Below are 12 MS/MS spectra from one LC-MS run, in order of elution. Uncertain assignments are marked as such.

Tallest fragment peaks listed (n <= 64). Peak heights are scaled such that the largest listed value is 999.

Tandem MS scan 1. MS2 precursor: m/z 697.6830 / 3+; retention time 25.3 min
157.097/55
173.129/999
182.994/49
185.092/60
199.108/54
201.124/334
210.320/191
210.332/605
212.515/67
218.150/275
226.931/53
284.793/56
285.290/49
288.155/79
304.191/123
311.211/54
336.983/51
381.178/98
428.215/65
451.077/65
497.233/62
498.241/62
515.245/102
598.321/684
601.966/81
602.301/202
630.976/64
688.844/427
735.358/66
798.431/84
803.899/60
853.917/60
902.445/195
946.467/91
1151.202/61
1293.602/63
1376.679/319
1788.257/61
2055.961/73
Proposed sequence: TVSPTTQPQTN(+0.98)HSLPPADAK
Chance of being right: 75%
Next best: TVSPTTQPQ(+0.98)TNHSLPPADAK (15%)
Too few site-determining ions to place the modification firmly.
Labelled peaks (top candidate): y(2) at 218.150 | y(6) at 598.321 | y(8) at 798.431 | y(13) at 1376.679 | y(13)++ at 688.844 | y(16)++ at 853.917 | y(17)++ at 902.445 | y(17)+++ at 601.966 | y(18)+++ at 630.976 | b(2) at 201.124 | b(3) at 288.155 | b(12) at 1293.602 | a(2) at 173.129 | SP-CO internal at 157.097 | SP internal at 185.092 | PT internal at 199.108 | PPAD internal at 381.178 | PTTQ internal at 428.215

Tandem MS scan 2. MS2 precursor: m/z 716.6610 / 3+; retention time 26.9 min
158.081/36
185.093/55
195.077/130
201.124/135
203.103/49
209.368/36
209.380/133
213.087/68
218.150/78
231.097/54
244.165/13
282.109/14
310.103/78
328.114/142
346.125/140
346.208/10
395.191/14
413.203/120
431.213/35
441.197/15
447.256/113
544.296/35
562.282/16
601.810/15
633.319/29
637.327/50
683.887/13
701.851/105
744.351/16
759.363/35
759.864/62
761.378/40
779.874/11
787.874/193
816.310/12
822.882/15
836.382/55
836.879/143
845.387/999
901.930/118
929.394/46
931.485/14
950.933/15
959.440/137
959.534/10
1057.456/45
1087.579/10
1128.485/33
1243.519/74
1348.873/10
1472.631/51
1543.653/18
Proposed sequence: ETDIN(+0.98)GDEADRGIQADTQAK
Chance of being right: 99%
Chemical formula: C85H138N26O39
Bond coverage: 16 of 19
Labelled peaks: y(2) at 218.150 | y(3) at 346.208 | y(4) at 447.256 | y(5) at 562.282 | y(6) at 633.319 | y(7) at 761.378 | y(9) at 931.485 | y(10) at 1087.579 | y(10)++ at 544.296 | y(11)++ at 601.810 | y(12)++ at 637.327 | y(13)++ at 701.851 | y(14)++ at 759.363 | y(15)++ at 787.874 | y(16)++ at 845.387 | y(17)++ at 901.930 | y(18)++ at 959.440 | b(2) at 231.097 | b(3) at 346.125 | y(2)-NH3 at 201.124 | y(7)-NH3 at 744.351 | y(16)-H2O++ at 836.382 | y(16)-NH3++ at 836.879 | y(18)-NH3++ at 950.933 | b(2)-H2O at 213.087 | b(3)-H2O at 328.114 | b(4)-H2O at 441.197 | a(2) at 203.103 | y(14)++ isotope at 759.864

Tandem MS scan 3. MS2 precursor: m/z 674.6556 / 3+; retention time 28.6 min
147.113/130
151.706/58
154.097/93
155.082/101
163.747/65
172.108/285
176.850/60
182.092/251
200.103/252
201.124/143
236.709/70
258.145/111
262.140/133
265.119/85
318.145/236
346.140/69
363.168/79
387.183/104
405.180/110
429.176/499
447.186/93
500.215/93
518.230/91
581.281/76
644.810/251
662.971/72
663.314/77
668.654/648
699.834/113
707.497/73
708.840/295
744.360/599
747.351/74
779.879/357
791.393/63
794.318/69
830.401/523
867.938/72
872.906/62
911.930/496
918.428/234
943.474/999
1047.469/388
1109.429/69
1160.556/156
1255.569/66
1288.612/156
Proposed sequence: QAYTAAQGALEEANRGEDK
Chance of being right: 99%
Chemical formula: C83H132N26O33
Bond coverage: 11 of 18
Labelled peaks: y(1) at 147.113 | y(2) at 262.140 | y(8) at 918.428 | y(9) at 1047.469 | y(10) at 1160.556 | y(12) at 1288.612 | y(12)++ at 644.810 | y(13)++ at 708.840 | y(14)++ at 744.360 | y(15)++ at 779.879 | y(16)++ at 830.401 | y(17)++ at 911.930 | b(2) at 200.103 | b(3) at 363.168 | y(13)-H2O++ at 699.834 | b(2)-H2O at 182.092 | b(3)-NH3 at 346.140 | b(4)-NH3 at 447.186 | a(2) at 172.108 | precursor-H2O+++ at 668.654 | YT internal at 265.119

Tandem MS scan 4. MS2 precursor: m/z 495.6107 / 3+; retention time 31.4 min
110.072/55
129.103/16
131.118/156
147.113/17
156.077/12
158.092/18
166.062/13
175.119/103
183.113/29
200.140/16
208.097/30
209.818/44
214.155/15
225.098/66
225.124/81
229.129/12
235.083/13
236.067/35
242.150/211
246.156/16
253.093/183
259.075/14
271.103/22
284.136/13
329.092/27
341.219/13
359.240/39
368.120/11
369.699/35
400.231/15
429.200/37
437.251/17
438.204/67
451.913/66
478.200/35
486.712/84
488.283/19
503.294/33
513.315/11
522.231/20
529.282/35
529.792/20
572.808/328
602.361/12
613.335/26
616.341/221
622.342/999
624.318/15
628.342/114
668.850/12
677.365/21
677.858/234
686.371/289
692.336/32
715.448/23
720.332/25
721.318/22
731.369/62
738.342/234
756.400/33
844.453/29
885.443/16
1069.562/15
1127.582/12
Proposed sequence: IQVSGRLN(+0.98)GAEIAR
Chance of being right: 99%
Chemical formula: C62H109N21O21
Bond coverage: 10 of 13
Labelled peaks: y(1) at 175.119 | y(2) at 246.156 | y(3) at 359.240 | y(4) at 488.283 | y(6) at 616.341 | y(7) at 731.369 | y(8) at 844.453 | y(11)++ at 572.808 | y(12)++ at 622.342 | y(13)++ at 686.371 | b(2) at 242.150 | b(3) at 341.219 | y(1)-NH3 at 158.092 | y(2)-NH3 at 229.129 | y(11)-NH3 at 1127.582 | y(12)-H2O++ at 613.335 | y(13)-H2O++ at 677.365 | y(13)-NH3++ at 677.858 | b(2)-NH3 at 225.124 | a(2) at 214.155 | VSGR internal at 400.231

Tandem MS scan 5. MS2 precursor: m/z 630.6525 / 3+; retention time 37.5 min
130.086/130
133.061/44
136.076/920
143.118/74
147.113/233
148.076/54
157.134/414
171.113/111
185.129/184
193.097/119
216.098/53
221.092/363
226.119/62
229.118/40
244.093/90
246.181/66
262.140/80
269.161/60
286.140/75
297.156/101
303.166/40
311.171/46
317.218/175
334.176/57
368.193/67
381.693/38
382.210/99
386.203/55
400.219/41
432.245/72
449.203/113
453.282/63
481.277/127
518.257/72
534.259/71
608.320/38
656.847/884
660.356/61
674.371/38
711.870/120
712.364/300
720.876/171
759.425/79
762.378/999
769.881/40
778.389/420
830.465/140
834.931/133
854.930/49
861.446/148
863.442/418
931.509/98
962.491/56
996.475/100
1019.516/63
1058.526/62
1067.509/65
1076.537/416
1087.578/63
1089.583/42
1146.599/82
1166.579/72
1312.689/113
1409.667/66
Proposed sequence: YGLDQPQAADRLEDAVK selected as M+1
Chance of being right: 99%
Chemical formula: C81H129N23O29
Bond coverage: 13 of 16
Labelled peaks: y(1) at 147.113 | y(2) at 246.181 | y(3) at 317.218 | y(4) at 432.245 | y(6) at 674.371 | y(7) at 830.465 | y(10) at 1087.578 | y(11)++ at 608.320 | y(12) at 1312.689 | y(12)++ at 656.847 | y(13)++ at 720.876 | y(14)++ at 778.389 | y(15)++ at 834.931 | y(16)++ at 863.442 | b(2) at 221.092 | b(3) at 334.176 | b(4) at 449.203 | y(1)-NH3 at 130.086 | y(13)-H2O++ at 711.870 | y(13)-NH3++ at 712.364 | y(14)-NH3++ at 769.881 | y(16)-NH3++ at 854.930 | a(2) at 193.097 | GL-CO internal at 143.118 | GL internal at 171.113 | DQ-CO internal at 216.098 | QP internal at 226.119 | LD internal at 229.118 | DQ internal at 244.093 | GLD internal at 286.140 | PQA internal at 297.156 | PQAA internal at 368.193 | Imm-Y at 136.076

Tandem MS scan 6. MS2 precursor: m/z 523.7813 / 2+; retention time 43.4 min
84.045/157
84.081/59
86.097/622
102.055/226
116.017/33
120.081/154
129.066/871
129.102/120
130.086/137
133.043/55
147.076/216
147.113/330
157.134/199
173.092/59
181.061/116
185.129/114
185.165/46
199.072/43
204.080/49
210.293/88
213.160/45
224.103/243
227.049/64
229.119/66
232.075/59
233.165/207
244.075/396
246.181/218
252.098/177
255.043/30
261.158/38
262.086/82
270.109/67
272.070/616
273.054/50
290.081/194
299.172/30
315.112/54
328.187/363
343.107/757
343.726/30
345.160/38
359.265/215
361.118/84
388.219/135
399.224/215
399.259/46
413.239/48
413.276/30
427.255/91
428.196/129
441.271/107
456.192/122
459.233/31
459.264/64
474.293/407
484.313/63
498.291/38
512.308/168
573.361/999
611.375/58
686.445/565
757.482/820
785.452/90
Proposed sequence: EC(+57.02)AIVDLVK
Chance of being right: 99%
Chemical formula: C45H79N11O15S
Bond coverage: 8 of 8
Labelled peaks: y(1) at 147.113 | y(2) at 246.181 | y(3) at 359.265 | y(4) at 474.293 | y(5) at 573.361 | y(6) at 686.445 | y(6)++ at 343.726 | y(7) at 757.482 | y(8)++ at 459.264 | b(2) at 290.081 | b(3) at 361.118 | y(1)-H2O at 129.102 | y(1)-NH3 at 130.086 | b(2)-H2O at 272.070 | b(3)-H2O at 343.107 | b(4)-H2O at 456.192 | a(1) at 102.055 | a(2) at 262.086 | AI-CO internal at 157.134 | AI internal at 185.129 | IV-CO internal at 185.165 | C(+57.02)A-CO internal at 204.080 | IV internal at 213.160 | DL internal at 229.119 | C(+57.02)A internal at 232.075 | IVD internal at 328.187 | C(+57.02)AI internal at 345.160 | AIVD internal at 399.224 | VDLV internal at 427.255 | IVDL internal at 441.271 | Imm-E-H2O at 84.045 | Imm-K-NH3 at 84.081 | Imm-L/I at 86.097 | Imm-C(cam) at 133.043

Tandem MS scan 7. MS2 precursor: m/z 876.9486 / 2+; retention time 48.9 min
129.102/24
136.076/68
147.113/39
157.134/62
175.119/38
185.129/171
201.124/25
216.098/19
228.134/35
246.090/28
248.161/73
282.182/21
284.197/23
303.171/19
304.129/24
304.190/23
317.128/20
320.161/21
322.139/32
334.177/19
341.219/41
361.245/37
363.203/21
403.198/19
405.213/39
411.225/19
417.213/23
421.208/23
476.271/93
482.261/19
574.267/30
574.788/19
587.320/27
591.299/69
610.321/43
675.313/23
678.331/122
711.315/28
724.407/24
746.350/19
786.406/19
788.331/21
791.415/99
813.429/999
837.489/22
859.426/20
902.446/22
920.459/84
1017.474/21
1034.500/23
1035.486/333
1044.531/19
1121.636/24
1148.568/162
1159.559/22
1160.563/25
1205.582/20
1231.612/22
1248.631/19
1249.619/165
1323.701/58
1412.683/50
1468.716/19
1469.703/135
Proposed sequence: LAVGYTLN(+0.98)EISN(+0.98)DITK
Chance of being right: 99%
Chemical formula: C77H125N17O29
Bond coverage: 14 of 15
Labelled peaks: y(1) at 147.113 | y(2) at 248.161 | y(3) at 361.245 | y(4) at 476.271 | y(5) at 591.299 | y(6) at 678.331 | y(7) at 791.415 | y(8) at 920.459 | y(9) at 1035.486 | y(10) at 1148.568 | y(10)++ at 574.788 | y(11) at 1249.619 | y(12) at 1412.683 | y(13) at 1469.703 | b(2) at 185.129 | b(3) at 284.197 | b(4) at 341.219 | y(1)-H2O at 129.102 | y(5)-NH3 at 574.267 | y(8)-H2O at 902.446 | y(9)-H2O at 1017.474 | y(11)-H2O at 1231.612 | b(6)-H2O at 587.320 | a(2) at 157.134 | IS internal at 201.124 | AVG internal at 228.134 | GYT-H2O internal at 304.129 | VGY internal at 320.161 | GYT internal at 322.139 | VGYT internal at 421.208 | Imm-Y at 136.076

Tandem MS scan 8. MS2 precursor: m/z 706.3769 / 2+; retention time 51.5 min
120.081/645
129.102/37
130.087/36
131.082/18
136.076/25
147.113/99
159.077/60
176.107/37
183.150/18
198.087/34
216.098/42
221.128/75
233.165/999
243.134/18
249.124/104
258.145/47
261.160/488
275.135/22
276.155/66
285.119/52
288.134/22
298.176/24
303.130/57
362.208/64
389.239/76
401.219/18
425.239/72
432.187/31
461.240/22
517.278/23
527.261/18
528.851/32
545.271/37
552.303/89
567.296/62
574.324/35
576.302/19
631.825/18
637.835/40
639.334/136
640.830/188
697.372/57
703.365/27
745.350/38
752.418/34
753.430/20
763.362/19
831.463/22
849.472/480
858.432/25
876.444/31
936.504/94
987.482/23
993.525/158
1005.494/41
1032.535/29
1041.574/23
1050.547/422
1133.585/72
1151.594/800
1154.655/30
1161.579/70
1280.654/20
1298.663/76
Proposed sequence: IFTGGSPLSYLEK
Chance of being right: 99%
Chemical formula: C66H102N14O20
Bond coverage: 12 of 12
Labelled peaks: y(1) at 147.113 | y(2) at 276.155 | y(3) at 389.239 | y(4) at 552.303 | y(5) at 639.334 | y(6) at 752.418 | y(7) at 849.472 | y(7)++ at 425.239 | y(8) at 936.504 | y(9) at 993.525 | y(10) at 1050.547 | y(11) at 1151.594 | y(11)++ at 576.302 | y(12) at 1298.663 | b(2) at 261.160 | b(3) at 362.208 | y(1)-H2O at 129.102 | y(1)-NH3 at 130.087 | y(2)-H2O at 258.145 | y(7)-H2O at 831.463 | y(10)-H2O at 1032.535 | y(11)-H2O at 1133.585 | y(11)-H2O++ at 567.296 | y(12)-H2O at 1280.654 | y(12)-H2O++ at 640.830 | b(4)-H2O at 401.219 | b(6)-H2O at 545.271 | a(2) at 233.165 | precursor-H2O++ at 697.372 | TG-CO internal at 131.082 | TG internal at 159.077 | TGG-H2O internal at 198.087 | TGG internal at 216.098 | FT-CO internal at 221.128 | LE internal at 243.134 | FT internal at 249.124 | SPL internal at 298.176 | TGGS internal at 303.130 | PLSY internal at 461.240 | PLSYL internal at 574.324 | PLSYLE internal at 703.365 | Imm-F at 120.081 | Imm-Y at 136.076

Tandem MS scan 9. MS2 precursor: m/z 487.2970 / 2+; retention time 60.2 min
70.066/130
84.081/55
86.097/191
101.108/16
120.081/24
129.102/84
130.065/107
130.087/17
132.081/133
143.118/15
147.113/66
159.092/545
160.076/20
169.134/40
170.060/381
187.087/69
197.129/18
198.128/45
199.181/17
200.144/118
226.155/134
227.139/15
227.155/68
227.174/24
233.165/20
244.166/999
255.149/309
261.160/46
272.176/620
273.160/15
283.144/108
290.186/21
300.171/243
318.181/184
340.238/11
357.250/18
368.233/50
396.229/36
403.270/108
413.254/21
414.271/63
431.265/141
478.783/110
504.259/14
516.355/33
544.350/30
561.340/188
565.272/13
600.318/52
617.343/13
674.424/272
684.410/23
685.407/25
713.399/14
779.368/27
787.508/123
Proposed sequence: WLIFGIPK
Chance of being right: 99%
Chemical formula: C51H76N10O9
Bond coverage: 7 of 7
Labelled peaks: y(1) at 147.113 | y(2) at 244.166 | y(3) at 357.250 | y(4) at 414.271 | y(5) at 561.340 | y(6) at 674.424 | y(7) at 787.508 | b(2) at 300.171 | b(3) at 413.254 | b(5) at 617.343 | y(1)-H2O at 129.102 | y(1)-NH3 at 130.087 | y(2)-H2O at 226.155 | y(2)-NH3 at 227.139 | a(2) at 272.176 | precursor-NH3++ at 478.783 | LI-CO internal at 199.181 | LI internal at 227.174 | IF-CO internal at 233.165 | IF internal at 261.160 | IFG internal at 318.181 | LIFG internal at 431.265 | Imm-P at 70.066 | Imm-K-NH3 at 84.081 | Imm-L/I at 86.097 | Imm-K at 101.108 | Imm-F at 120.081 | Imm-W at 159.092

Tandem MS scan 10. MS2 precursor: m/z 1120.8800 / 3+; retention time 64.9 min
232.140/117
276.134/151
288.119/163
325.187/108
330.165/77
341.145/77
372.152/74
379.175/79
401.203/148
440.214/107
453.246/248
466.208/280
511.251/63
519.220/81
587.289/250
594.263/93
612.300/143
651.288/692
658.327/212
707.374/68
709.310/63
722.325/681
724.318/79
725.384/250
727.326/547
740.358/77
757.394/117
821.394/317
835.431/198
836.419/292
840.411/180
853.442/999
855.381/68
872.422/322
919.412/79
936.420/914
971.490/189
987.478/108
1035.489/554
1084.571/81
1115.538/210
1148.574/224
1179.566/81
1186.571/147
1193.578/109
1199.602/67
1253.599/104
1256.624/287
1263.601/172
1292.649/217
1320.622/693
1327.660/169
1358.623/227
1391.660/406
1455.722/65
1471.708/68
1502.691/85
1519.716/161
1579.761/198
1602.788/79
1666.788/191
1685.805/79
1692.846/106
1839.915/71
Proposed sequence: LTDAPNLQPGDAVTADIFQAGDLVDVAGQSM(+15.99)GR selected as M+2
Chance of being right: 99%
Chemical formula: C142H228N40O52S
Bond coverage: 23 of 32
Labelled peaks: y(2) at 232.140 | y(3) at 379.175 | y(4) at 466.208 | y(5) at 594.263 | y(6) at 651.288 | y(7) at 722.325 | y(8) at 821.394 | y(9) at 936.420 | y(10) at 1035.489 | y(11) at 1148.574 | y(12) at 1263.601 | y(13) at 1320.622 | y(14) at 1391.660 | y(15) at 1519.716 | y(16) at 1666.788 | y(25)++ at 1253.599 | b(3) at 330.165 | b(4) at 401.203 | b(6) at 612.300 | b(7) at 725.384 | b(8) at 853.442 | b(12) at 1193.578 | b(13) at 1292.649 | b(16) at 1579.761 | b(17) at 1692.846 | b(18) at 1839.915 | y(6)-CH4SO at 587.289 | y(7)-CH4SO at 658.327 | y(8)-CH4SO at 757.394 | y(9)-CH4SO at 872.422 | y(10)-CH4SO at 971.490 | y(11)-CH4SO at 1084.571 | y(12)-CH4SO at 1199.602 | y(13)-CH4SO at 1256.624 | y(14)-CH4SO at 1327.660 | y(15)-CH4SO at 1455.722 | y(15)-NH3 at 1502.691 | y(16)-CH4SO at 1602.788 | b(7)-H2O at 707.374 | b(8)-H2O at 835.431 | b(8)-NH3 at 836.419 | FQ internal at 276.134 | TDA internal at 288.119 | PNL internal at 325.187 | PGDA internal at 341.145 | QAGD internal at 372.152 | PGDAV internal at 440.214 | PNLQ internal at 453.246

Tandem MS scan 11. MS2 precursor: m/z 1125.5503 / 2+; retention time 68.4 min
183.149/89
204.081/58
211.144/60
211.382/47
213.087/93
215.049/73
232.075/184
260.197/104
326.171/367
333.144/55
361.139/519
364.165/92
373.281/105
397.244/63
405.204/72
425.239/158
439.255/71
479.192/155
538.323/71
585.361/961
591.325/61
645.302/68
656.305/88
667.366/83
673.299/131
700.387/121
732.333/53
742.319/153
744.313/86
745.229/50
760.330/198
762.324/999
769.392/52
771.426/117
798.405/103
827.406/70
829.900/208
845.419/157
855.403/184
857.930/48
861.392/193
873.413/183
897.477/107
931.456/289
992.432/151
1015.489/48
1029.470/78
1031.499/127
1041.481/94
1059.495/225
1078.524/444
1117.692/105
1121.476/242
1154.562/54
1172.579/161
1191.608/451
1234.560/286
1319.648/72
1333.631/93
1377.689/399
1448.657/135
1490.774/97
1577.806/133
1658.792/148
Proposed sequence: LGTIC(+47.98)HSLWLFC(+57.02)ADPDLLK
Chance of being right: 80%
Next best: something else (20%)
Labelled peaks: y(2) at 260.197 | y(3) at 373.281 | y(5) at 585.361 | y(6) at 700.387 | y(7) at 771.426 | y(8) at 931.456 | y(9) at 1078.524 | y(10) at 1191.608 | y(11) at 1377.689 | y(12) at 1490.774 | y(13) at 1577.806 | y(14)++ at 857.930 | b(6) at 673.299 | b(7) at 760.330 | b(8) at 873.413 | b(9) at 1059.495 | b(10) at 1172.579 | b(11) at 1319.648 | y(17)-H2O++ at 1031.499 | b(7)-H2O at 742.319 | b(8)-H2O at 855.403 | b(9)-H2O at 1041.481 | b(10)-H2O at 1154.562 | a(6) at 645.302 | a(7) at 732.333 | a(8) at 845.419 | C(+57.02)A-CO internal at 204.081 | DP internal at 213.087 | C(+57.02)A internal at 232.075 | PDL internal at 326.171 | PDLL internal at 439.255

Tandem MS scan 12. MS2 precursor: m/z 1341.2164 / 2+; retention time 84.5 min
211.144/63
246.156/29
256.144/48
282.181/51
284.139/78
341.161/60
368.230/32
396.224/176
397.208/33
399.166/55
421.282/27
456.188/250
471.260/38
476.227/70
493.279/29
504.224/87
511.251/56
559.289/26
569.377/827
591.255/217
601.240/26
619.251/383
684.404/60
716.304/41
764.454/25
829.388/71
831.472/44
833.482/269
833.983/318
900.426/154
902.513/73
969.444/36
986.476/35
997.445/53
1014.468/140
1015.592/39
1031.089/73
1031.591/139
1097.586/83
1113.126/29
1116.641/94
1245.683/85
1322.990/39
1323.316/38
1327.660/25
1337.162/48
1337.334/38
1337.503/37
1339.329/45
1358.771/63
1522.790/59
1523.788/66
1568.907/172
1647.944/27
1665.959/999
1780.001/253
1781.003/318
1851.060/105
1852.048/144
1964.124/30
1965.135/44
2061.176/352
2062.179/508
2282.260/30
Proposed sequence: DPWGYPLANPPLLETLAFDPILAR selected as M+2
Chance of being right: 99%
Chemical formula: C128H191N29O34
Bond coverage: 17 of 23
Labelled peaks: y(2) at 246.156 | y(5) at 569.377 | y(6) at 684.404 | y(7) at 831.472 | y(8) at 902.513 | y(9) at 1015.592 | y(10) at 1116.641 | y(11) at 1245.683 | y(12) at 1358.771 | y(14) at 1568.907 | y(15) at 1665.959 | y(15)++ at 833.482 | y(16) at 1780.001 | y(18) at 1964.124 | y(19) at 2061.176 | y(19)++ at 1031.089 | b(3) at 399.166 | b(4) at 456.188 | b(5) at 619.251 | b(6) at 716.304 | b(7) at 829.388 | b(8) at 900.426 | b(9) at 1014.468 | y(15)-H2O at 1647.944 | b(5)-H2O at 601.240 | b(9)-NH3 at 997.445 | a(5) at 591.255 | a(9) at 986.476 | PL internal at 211.144 | PW-CO internal at 256.144 | PLA internal at 282.181 | PW internal at 284.139 | PWG internal at 341.161 | PLAN internal at 396.224 | PPLL internal at 421.282 | PLANP internal at 493.279 | PWGY internal at 504.224 | y(15)++ isotope at 833.983 | y(19)++ isotope at 1031.591 | y(16) isotope at 1781.003 | y(18) isotope at 1965.135 | y(19) isotope at 2062.179

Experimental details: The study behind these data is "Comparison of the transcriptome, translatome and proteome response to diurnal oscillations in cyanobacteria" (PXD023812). Material from Synechocystis sp. PCC 6803 substr. GT-I was analysed. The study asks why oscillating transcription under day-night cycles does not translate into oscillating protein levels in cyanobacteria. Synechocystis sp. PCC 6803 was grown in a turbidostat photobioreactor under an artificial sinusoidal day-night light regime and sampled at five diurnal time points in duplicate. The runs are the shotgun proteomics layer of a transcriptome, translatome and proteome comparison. Sample conditions: strain: PCC 6803 substrain GT-I; material: cells; medium: BG-11; setting: turbidostat photobioreactor, artificial day-night light regime, 7% CO2. Proteins were cut into peptides with trypsin. Tandem mass spectra were obtained on Q Exactive HF by means of HCD fragmentation.